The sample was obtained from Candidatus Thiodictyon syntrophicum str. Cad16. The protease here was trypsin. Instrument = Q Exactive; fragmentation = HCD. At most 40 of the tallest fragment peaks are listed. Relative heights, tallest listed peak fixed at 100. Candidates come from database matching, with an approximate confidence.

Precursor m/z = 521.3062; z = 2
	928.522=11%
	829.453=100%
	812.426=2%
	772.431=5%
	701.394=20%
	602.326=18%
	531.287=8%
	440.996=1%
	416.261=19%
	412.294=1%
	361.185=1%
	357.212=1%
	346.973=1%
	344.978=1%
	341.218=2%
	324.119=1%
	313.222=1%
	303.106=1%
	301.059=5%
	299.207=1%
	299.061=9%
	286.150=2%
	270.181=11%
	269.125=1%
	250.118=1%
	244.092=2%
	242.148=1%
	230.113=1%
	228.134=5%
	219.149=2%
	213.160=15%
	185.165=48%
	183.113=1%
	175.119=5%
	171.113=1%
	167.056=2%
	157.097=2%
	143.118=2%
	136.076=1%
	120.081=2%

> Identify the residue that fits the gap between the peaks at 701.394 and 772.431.
With a residue mass of 71.037, alanine (A) matches the gap of 71.037.

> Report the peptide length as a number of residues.
10 amino acid residues.

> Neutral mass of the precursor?
The neutral mass is 1040.598 Da, from (m/z − 1.00728) × 2.

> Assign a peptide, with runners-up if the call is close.
  IVGAVADIQR (high, 99%)

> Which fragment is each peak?
829.453 = y8 | 185.165 = a2 | 701.394 = y6 | 416.261 = y3 | 602.326 = y5 | 213.160 = b2 | 928.522 = y9 | 270.181 = b3 | 531.287 = y4 | 772.431 = y7 | 175.119 = y1 | 228.134 = internal VGA | 286.150 = y2-17 | 812.426 = y8-17 | 341.218 = b4 | 157.097 = internal VG | 143.118 = internal AV-28 | 313.222 = a4 | 242.148 = internal IQ | 171.113 = internal AV

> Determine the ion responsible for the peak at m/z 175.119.
The ion at m/z 175.119 is y1, corresponding to the last residue (R), charge 1+.

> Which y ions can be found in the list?
y1, y3, y4, y5, y6, y7, y8 and y9.

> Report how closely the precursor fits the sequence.
Error 0.0 ppm vs. calculated m/z 521.3062.

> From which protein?
Uncharacterized protein (THSYN_18700, A0A2K8UB13), residues 150 to 159; the same sequence is also encoded elsewhere (other genes: 1).